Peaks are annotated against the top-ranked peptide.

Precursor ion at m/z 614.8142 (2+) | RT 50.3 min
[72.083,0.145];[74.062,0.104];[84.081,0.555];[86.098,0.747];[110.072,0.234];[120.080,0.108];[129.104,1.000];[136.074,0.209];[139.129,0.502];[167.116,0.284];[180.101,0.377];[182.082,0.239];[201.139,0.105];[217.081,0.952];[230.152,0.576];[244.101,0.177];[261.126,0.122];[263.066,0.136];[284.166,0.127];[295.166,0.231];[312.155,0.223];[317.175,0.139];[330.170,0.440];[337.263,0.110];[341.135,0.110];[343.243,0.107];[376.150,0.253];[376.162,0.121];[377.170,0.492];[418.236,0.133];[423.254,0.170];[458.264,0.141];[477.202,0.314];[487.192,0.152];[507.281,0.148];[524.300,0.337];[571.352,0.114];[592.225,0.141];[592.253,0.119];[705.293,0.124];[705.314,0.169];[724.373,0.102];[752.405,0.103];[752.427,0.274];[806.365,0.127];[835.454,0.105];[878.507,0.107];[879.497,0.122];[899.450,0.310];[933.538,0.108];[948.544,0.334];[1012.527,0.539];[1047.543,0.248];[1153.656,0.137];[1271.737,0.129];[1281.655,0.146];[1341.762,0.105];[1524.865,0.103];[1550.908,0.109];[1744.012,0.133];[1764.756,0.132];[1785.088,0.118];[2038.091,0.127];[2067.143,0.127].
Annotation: 182.082: y1 | 295.166: y2 | 423.254: y3 | 524.300: y4 | 752.427: y6 | 899.450: y7 | 1012.527: y8 | 217.081: b2 | 330.170: b3 | 477.202: b4 | 592.225: b5 | 705.314: b6 | 806.365: b7 | 1047.543: b9 | 507.281: y4-NH3 | 835.454: y7-CH4SO | 948.544: y8-CH4SO | 312.155: b3-H2O | 458.264: internal-DITK | 84.081: imm K-NH3 | 86.098: imm L/I | 136.074: imm Y
Peptide call: SELM[+15.9949]DITKLY (99%)
Mods: oxidation on M4
Chemical formula: C54H89N11O19S
Theoretical neutral mass: 1227.6057 Da
Intensity explained: 47%
Bond coverage: 8 of 9
Source protein: Nuclear pore complex protein Nup155 (NUP155, O75694)
Protein positions: 1180-1189
Residues whose order the peaks leave open: S1-E2

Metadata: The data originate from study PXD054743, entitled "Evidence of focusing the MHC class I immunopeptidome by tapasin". Derived from Homo sapiens. The sample: strain: LCL 721.220; material: B-lymphoblast cell line; genotype: HLA-B*44:02 with tapasin; extract: MHC class I immunoaffinity purified peptides, acid eluted; fraction: 7. Peptides analyzed as is, no protease digest. The mass spectrometer used for acquisition was TripleTOF 5600.